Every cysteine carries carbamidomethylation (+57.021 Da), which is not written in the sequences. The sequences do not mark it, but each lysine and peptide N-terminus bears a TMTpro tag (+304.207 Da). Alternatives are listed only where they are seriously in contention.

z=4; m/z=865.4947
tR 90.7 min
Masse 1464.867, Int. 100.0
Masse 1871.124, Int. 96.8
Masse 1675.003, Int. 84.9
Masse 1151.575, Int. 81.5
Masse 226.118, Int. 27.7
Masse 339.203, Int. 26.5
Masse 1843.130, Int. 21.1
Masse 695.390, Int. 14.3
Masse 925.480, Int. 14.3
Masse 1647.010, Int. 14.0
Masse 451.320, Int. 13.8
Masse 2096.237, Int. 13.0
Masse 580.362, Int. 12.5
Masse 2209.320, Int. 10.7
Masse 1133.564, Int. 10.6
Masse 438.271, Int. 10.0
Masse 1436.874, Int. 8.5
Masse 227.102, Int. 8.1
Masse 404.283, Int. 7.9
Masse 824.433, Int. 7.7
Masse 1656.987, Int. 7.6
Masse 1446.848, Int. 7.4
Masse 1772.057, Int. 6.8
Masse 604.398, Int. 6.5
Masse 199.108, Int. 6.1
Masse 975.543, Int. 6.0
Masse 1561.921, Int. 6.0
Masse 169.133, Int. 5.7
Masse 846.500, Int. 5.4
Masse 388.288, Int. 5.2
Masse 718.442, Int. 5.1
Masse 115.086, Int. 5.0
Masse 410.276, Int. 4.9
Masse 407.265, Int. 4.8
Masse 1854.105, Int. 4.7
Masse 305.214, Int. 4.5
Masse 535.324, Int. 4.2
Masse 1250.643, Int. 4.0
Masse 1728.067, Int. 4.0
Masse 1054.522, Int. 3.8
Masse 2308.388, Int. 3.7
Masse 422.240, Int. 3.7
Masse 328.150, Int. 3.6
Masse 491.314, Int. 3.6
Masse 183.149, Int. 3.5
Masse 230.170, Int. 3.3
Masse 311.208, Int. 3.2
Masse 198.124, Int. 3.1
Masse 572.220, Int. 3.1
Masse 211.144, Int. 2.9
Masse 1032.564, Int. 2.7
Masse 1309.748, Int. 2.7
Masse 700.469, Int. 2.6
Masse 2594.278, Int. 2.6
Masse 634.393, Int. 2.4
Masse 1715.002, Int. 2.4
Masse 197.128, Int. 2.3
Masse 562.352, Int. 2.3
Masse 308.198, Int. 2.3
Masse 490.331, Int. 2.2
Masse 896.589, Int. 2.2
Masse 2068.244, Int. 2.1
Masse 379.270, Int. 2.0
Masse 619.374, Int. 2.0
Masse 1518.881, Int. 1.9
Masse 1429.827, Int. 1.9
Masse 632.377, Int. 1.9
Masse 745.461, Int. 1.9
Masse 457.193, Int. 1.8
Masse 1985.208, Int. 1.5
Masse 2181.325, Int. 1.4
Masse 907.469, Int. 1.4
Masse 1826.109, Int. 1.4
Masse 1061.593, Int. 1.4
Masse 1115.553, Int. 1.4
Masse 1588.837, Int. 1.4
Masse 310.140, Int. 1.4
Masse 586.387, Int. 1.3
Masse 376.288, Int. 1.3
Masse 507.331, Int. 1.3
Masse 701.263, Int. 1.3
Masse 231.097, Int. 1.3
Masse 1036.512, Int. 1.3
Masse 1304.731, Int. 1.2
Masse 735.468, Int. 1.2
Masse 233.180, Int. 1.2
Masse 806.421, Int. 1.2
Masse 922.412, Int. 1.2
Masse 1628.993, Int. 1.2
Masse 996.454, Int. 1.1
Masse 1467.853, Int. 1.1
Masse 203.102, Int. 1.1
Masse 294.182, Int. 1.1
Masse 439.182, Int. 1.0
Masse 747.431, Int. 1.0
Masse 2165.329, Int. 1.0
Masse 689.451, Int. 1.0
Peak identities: 451.32 -> y1 +K; 580.36 -> y2 +E; 695.39 -> y3 +D; 824.43 -> y4 +E; 925.48 -> y5 +T; 1054.52 -> y6 +E; 1151.58 -> y7 +P; 1250.64 -> y8 +V; 1588.84 -> y11 +PQL; 404.28 -> b1 +V; 491.31 -> b2 +S; 604.40 -> b3 +L; 718.44 -> b4 +N; 846.50 -> b5 +Q; 975.54 -> b6 +E; 1032.56 -> b7 +G; 1464.87 -> b8 +K; 1561.92 -> b9 +P; 1675.00 -> b10 +L; 1772.06 -> b11 +P; 1871.12 -> b12 +V; 2096.24 -> b14 +PQ; 2209.32 -> b15 +L; 2308.39 -> b16 +V; 562.35 -> y2-H2O; 806.42 -> y4-H2O; 907.47 -> y5-H2O; 1036.51 -> y6-H2O; 1133.56 -> y7-H2O; 586.39 -> b3-H2O; 1446.85 -> b8-H2O; 1656.99 -> b10-H2O; 1854.11 -> b12-NH3; 1309.75 -> b19-NH3^2+; 376.29 -> a1; 1436.87 -> a8; 1647.01 -> a10; 1843.13 -> a12; 2068.24 -> a14; 2181.33 -> a15; 169.13 -> internal-PV-CO; 183.15 -> internal-PL-CO; 197.13 -> internal-PV; 198.12 -> internal-PQ-CO; 199.11 -> internal-PE-CO; 203.10 -> internal-ET-CO; 211.14 -> internal-PL; 226.12 -> internal-PQ; 227.10 -> internal-PE; 231.10 -> internal-ET; 294.18 -> internal-PVP; 308.20 -> internal-PLP; 310.14 -> internal-PET-H2O; 328.15 -> internal-PET; 339.20 -> internal-PQL; 407.27 -> internal-PLPV; 422.24 -> internal-PVPQ; 438.27 -> internal-VPQL; 457.19 -> internal-PETE; 490.33 -> internal-GK; 535.32 -> internal-PVPQL; 572.22 -> internal-PETED; 619.37 -> internal-EGK; 632.38 -> internal-PLPVPQ; 634.39 -> internal-PVPQLV; 700.47 -> internal-GKPL; 701.26 -> internal-PETEDE; 747.43 -> internal-QEGK; 305.21 -> intact tag
Rank 1: VSLNQEGKPLPVPQLVPETEDEK
Est. probability: 0.99
Mods: only the fixed ones | Chemical formula: C136[13C]21H259N31[15N]6O48 | Intensity explained: 93% | From protein: Cytosolic acyl coenzyme A thioester hydrolase (Acot7, Q64559) | Species: Rattus norvegicus | Observed mass: 3457.950 Da | Cleavage: one end was not made by the enzyme | Order not shown by the fragments: P13-Q14

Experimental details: Sample source (organism): Rattus norvegicus. Recorded for this sample: material: hippocampus; time: young adult (8 weeks old at start); tmt mix: ethanol gavage and water gavage rats; fraction: 5. Digestion of the proteins employed trypsin. The instrument used was Q Exactive HF.